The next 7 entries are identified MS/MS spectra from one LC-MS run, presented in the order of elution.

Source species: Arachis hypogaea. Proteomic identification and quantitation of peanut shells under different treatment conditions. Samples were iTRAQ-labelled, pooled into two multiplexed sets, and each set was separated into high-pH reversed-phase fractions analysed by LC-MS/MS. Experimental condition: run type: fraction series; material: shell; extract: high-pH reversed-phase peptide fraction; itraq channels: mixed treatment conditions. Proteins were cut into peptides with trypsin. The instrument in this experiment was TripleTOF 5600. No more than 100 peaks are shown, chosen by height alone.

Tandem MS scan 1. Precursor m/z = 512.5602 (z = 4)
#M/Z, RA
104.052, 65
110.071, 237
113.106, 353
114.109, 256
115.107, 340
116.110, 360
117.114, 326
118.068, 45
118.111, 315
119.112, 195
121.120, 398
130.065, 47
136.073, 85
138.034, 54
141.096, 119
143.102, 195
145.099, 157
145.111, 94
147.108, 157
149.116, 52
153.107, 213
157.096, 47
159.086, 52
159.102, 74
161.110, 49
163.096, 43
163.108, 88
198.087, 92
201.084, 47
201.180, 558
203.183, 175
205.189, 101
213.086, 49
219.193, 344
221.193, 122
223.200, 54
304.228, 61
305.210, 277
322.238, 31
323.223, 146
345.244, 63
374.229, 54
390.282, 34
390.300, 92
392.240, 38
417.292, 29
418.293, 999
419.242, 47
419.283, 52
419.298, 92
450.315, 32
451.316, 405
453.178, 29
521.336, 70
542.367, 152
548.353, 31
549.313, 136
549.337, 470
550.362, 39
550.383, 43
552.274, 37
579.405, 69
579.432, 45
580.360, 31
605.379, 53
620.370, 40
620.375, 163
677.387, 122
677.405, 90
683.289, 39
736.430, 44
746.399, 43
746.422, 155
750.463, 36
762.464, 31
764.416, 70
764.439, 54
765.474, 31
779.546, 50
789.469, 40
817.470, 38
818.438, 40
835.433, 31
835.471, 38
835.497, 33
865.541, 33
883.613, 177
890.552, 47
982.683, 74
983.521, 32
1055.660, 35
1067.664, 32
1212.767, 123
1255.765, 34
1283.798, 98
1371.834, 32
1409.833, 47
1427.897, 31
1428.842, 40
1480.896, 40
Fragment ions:
M immonium	104.052
reporter	113.106
reporter	114.109
reporter	115.107
reporter	116.110
reporter	117.114
reporter	118.111
reporter	119.112
reporter	121.120
cleaved tag	305.210
a1	390.300
b1	418.293
b1+i	419.298
y1	451.316
a2	521.336
y4^2	542.367
b2	549.337
b3	620.375
b4	677.387
y7-NH3^2	677.405
a5	736.430
b5-H2O	746.422
internal-ETVK(+304.21)	762.464
b5	764.439
b6-H2O	817.470
b6	835.471
y2	883.613
y3	982.683
y5	1212.767
y6	1283.798
y8-H2O	1409.833
y9-H2O	1480.896
Likeliest peptide: (+304.21)-LMAGSAETVK(+304.21)K(+304.21) (99%)
Monoisotopic mass: 2046.2275 Da
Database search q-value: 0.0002
Organism: Arachis hypogaea
Residues whose order the peaks leave open: none

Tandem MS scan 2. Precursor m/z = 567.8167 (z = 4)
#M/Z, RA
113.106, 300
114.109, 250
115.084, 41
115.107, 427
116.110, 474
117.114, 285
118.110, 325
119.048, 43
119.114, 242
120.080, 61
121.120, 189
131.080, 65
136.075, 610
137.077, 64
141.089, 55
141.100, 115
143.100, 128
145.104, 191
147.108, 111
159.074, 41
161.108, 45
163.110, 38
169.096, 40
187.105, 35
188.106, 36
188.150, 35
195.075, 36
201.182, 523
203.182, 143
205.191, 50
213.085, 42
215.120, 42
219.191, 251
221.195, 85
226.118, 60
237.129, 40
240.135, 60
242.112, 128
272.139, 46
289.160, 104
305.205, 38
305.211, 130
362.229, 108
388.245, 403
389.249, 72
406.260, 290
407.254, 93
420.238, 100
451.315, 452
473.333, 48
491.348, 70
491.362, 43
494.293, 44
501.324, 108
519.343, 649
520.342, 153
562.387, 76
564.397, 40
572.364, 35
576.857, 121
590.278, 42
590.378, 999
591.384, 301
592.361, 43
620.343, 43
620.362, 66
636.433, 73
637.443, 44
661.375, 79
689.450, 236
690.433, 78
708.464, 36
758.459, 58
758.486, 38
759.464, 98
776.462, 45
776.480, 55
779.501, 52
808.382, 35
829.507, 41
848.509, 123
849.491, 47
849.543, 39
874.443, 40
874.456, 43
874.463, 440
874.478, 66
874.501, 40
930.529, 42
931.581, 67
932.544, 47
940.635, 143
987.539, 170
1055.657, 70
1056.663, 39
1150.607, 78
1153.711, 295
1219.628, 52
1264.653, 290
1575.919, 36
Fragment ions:
reporter	113.106
reporter	114.109
reporter	115.107
reporter	116.110
reporter	117.114
reporter	118.110
reporter	119.114
reporter	121.120
Y immonium	136.075
Y immonium+i	137.077
cleaved tag	305.211
y1	451.315
y7-NH3^2	494.293
y2	564.397
y4-H2O	690.433
y4	708.464
y5	779.501
b5	874.463
b6	987.539
b7	1150.607
b8	1264.653
Likeliest peptide: (+304.21)-NRSPDIYNPQAGSLK(+304.21) (99%)
Monoisotopic mass: 2267.2484 Da
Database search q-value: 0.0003
Residues whose order the peaks leave open: N1-D5, P9-Q10, G12-S13
Probable co-eluting peptide: (+304.21)-TLAVSATYPDGK(+304.21)K(+304.21)/4 at m/z 566.59, with b2 519.343, b3 590.378, b4 689.450, b5 776.480, y3 940.635, y4 1055.657

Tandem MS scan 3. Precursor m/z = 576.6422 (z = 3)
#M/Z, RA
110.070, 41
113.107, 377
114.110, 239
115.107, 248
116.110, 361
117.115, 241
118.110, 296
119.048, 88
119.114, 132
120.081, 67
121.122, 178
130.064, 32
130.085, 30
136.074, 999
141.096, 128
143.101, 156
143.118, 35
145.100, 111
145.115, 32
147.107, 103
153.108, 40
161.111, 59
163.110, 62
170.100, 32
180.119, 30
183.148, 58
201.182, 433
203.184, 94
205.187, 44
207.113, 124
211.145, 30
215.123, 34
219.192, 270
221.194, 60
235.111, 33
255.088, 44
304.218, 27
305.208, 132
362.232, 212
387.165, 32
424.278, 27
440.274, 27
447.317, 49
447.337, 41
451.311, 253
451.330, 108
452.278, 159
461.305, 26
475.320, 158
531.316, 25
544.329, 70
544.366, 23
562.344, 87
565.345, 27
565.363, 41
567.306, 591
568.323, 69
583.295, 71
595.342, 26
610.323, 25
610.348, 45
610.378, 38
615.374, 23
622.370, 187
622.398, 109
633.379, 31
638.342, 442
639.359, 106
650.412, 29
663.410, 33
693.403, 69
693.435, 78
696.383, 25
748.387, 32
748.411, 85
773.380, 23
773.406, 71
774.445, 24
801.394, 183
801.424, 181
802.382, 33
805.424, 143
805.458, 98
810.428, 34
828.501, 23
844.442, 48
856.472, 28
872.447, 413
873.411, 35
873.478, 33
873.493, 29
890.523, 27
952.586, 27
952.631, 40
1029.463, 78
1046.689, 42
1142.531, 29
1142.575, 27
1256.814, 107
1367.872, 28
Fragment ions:
reporter	113.107
reporter	114.110
reporter	115.107
reporter	116.110
reporter	117.115
reporter	118.110
reporter	119.114
reporter	121.122
Y immonium	136.074
cleaved tag	305.208
a1	424.278
y1	451.311
b1	452.278
y2	565.363
b2	567.306
a3	610.348
y3	622.370
b3	638.342
y4	693.403
a4	773.406
b4	801.394
a5	844.442
y5	856.472
b5	872.447
Likeliest peptide: (+304.21)-FDAYAYAGNK(+304.21) (99%)
Monoisotopic mass: 1726.9140 Da
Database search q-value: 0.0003
Organism: Arachis hypogaea
Residues whose order the peaks leave open: none

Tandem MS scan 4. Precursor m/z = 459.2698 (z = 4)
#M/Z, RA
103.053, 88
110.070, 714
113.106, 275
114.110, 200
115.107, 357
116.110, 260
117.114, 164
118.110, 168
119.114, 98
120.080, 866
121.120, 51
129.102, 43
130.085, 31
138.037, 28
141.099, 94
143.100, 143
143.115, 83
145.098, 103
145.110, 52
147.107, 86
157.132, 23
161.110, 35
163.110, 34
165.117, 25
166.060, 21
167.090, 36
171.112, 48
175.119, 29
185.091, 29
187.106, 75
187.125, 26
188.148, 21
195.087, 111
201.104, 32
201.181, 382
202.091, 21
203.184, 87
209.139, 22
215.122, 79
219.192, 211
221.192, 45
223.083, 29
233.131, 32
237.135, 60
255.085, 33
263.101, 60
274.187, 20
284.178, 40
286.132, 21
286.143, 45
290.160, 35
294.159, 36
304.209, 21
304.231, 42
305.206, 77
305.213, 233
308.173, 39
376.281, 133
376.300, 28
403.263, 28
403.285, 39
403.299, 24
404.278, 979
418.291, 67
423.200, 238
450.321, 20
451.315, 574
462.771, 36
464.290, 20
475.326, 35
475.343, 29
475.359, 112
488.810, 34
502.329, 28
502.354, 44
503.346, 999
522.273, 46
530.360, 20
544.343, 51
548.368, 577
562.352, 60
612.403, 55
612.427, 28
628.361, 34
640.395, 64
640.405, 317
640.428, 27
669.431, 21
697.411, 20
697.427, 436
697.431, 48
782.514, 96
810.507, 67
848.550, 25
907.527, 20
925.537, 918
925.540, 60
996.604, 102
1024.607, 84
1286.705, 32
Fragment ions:
H immonium	110.070
reporter	113.106
reporter	114.110
reporter	115.107
reporter	116.110
reporter	117.114
reporter	118.110
reporter	119.114
reporter	121.120
internal-GI	171.112
internal-HG	195.087
internal-VH-CO	209.139
internal-VH	237.135
internal-FD	263.101
cleaved tag	305.213
a1	376.281
b1	404.278
internal-HGID	423.200
y1	451.315
a2	475.359
b2	503.346
y2-H2O	530.360
y2	548.368
a3	612.403
b3	640.405
a4	669.431
b4	697.431
a5	782.514
b5	810.507
b6-H2O	907.527
b6	925.540
a7	996.604
b7	1024.607
b9	1286.705
Likeliest peptide: (+304.21)-VVHGIDVFDPK(+304.21) (99%)
Monoisotopic mass: 1833.0610 Da
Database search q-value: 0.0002
Residues whose order the peaks leave open: F8-D9

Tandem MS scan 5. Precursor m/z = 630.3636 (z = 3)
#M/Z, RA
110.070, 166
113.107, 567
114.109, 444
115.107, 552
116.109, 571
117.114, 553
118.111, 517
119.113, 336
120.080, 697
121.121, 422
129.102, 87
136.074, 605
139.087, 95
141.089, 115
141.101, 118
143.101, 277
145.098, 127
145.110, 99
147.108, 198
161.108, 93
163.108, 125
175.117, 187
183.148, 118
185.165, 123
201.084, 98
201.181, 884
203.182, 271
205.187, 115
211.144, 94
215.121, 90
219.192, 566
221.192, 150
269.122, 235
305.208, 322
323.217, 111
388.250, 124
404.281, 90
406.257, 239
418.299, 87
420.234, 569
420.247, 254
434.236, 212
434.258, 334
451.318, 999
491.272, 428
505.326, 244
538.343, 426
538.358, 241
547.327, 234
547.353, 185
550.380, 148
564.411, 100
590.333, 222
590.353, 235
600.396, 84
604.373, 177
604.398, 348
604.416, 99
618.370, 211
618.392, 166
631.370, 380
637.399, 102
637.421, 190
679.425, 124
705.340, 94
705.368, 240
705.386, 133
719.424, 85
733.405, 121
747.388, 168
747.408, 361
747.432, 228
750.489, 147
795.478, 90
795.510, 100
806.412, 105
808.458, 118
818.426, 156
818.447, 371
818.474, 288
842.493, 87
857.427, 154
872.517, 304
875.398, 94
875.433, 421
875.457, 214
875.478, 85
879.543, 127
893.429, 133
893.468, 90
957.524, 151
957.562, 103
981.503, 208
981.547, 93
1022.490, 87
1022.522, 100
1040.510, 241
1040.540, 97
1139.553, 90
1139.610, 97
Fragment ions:
reporter	113.107
reporter	114.109
reporter	115.107
reporter	116.109
reporter	117.114
reporter	118.111
reporter	119.113
reporter	121.121
cleaved tag	305.208
b1	420.234
y1	451.318
b2	491.272
y2	538.343
b3	590.353
y3	637.421
b4	705.368
y4	750.489
b5	806.412
b6-H2O	875.433
b6	893.468
b7-H2O	1022.522
b7	1040.510
b8	1139.610
Likeliest peptide: (+304.21)-DAVDTSFVLVSK(+304.21) (99%)
Monoisotopic mass: 1888.0767 Da
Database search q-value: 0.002
Residues whose order the peaks leave open: none

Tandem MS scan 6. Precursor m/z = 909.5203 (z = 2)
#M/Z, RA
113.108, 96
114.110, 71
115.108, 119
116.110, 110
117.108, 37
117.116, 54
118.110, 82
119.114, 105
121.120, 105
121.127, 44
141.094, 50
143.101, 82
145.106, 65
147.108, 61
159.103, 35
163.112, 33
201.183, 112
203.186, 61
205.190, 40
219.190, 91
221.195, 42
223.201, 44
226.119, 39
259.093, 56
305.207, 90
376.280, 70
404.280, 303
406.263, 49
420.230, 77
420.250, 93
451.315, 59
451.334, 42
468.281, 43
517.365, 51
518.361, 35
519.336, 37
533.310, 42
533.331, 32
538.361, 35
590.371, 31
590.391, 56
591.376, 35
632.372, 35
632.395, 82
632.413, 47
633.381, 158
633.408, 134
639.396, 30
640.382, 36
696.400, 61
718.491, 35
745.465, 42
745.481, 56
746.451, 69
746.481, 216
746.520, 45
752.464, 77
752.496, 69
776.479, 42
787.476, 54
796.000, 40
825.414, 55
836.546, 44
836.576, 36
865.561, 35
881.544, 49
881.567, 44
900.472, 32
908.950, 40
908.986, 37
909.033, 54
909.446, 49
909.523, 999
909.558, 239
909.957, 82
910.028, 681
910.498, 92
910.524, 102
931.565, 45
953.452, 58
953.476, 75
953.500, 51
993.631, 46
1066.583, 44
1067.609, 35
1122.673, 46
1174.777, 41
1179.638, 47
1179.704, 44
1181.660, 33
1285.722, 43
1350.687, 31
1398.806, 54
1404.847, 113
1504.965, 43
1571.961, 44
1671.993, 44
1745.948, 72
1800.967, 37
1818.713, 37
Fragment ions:
reporter	113.108
reporter	114.110
reporter	115.108
reporter	116.110
reporter	117.108
reporter	117.116
reporter	118.110
reporter	119.114
reporter	121.120
b1	420.250
y1	451.315
b2	533.331
y2	538.361
y3	639.396
b3	696.400
y4	752.496
b4	825.414
y5	865.561
b5	953.500
y6	993.631
b6	1066.583
y7	1122.673
b7	1179.638
y8	1285.722
b9-NH3	1350.687
y9	1398.806
Likeliest peptide: (+304.21)-DLYEQIITSK(+304.21) (90%)
Monoisotopic mass: 1817.0396 Da
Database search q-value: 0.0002
Organism: Arachis hypogaea
Residues whose order the peaks leave open: none

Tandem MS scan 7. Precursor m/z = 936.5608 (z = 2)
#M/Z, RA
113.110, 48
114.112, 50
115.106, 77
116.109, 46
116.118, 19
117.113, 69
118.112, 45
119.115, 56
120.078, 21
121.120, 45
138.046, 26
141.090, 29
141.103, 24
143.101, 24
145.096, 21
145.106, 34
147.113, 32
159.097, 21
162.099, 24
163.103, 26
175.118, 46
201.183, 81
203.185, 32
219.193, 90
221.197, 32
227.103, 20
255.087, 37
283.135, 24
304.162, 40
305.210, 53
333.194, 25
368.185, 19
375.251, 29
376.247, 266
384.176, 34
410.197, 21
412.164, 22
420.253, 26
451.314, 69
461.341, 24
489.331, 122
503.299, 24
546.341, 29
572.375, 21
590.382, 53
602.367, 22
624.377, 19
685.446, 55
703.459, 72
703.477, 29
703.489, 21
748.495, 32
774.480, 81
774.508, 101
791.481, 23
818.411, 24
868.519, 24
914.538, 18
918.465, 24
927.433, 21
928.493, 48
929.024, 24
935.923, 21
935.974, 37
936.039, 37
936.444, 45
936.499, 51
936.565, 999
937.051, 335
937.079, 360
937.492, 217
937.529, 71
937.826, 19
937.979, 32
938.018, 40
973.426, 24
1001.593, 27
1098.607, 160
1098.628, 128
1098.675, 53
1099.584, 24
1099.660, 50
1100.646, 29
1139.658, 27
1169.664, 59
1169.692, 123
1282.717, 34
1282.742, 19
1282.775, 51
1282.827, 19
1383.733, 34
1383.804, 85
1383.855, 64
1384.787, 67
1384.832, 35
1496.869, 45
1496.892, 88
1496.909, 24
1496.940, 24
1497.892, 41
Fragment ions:
reporter	113.110
reporter	114.112
reporter	115.106
reporter	116.109
reporter	116.118
reporter	117.113
reporter	118.112
reporter	119.115
reporter	121.120
y1	175.118
y3	333.194
b1	376.247
a2	461.341
b2	489.331
y5	503.299
b3-H2O	572.375
b3	590.382
y6	602.367
b4-H2O	685.446
b4	703.459
b5	774.508
precursor^2	936.565
y10	1001.593
y11	1098.628
b9-H2O	1139.658
y12	1169.664
y13	1282.742
y14	1383.804
y15	1496.869
Likeliest peptide: (+304.21)-AITLAPNATIVAVASR (99%)
Monoisotopic mass: 1871.1147 Da
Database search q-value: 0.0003
Organism: Arachis hypogaea
Residues whose order the peaks leave open: N7-I10, A12-V13, A14-S15